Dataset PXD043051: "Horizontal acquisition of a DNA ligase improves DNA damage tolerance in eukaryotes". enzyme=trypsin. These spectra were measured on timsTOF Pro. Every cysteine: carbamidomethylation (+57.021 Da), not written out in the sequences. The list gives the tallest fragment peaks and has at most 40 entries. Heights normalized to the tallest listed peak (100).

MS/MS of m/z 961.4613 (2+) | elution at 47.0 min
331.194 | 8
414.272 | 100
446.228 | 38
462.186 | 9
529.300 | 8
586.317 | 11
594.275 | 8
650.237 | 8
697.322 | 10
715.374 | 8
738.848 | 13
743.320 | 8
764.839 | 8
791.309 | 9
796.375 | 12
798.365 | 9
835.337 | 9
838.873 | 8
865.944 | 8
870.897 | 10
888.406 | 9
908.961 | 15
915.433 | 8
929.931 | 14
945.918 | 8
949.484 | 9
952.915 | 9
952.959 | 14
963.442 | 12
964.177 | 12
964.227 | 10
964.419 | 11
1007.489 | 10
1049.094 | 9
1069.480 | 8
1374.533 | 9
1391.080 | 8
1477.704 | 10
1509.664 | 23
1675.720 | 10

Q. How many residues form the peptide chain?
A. 17 residues in total.

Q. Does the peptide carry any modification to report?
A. No.

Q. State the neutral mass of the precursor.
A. The value is 1920.908 Da, the product of (m/z − 1.00728) and 2.

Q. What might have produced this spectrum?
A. TKTDPDGTVYEWDPAVK, confident

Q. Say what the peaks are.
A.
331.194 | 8 b3
414.272 | 100 y4
446.228 | 38 b4
462.186 | 9 unknown
529.300 | 8 y5
586.317 | 11 unknown
594.275 | 8 unknown
650.237 | 8 unknown
697.322 | 10 b12^2+
715.374 | 8 y6
738.848 | 13 y13^2+
743.320 | 8 unknown
764.839 | 8 unknown
791.309 | 9 unknown
796.375 | 12 y14^2+
798.365 | 9 b8-H2O
835.337 | 9 unknown
838.873 | 8 b15^2+
865.944 | 8 unknown
870.897 | 10 unknown
888.406 | 9 b16^2+
908.961 | 15 unknown
915.433 | 8 b9
929.931 | 14 unknown
945.918 | 8 unknown
949.484 | 9 unknown
952.915 | 9 unknown
952.959 | 14 p-NH3^2+
963.442 | 12 unknown
964.177 | 12 unknown
964.227 | 10 unknown
964.419 | 11 unknown
1007.489 | 10 y8
1049.094 | 9 unknown
1069.480 | 8 unknown
1374.533 | 9 unknown
1391.080 | 8 unknown
1477.704 | 10 unknown
1509.664 | 23 unknown
1675.720 | 10 y15-NH3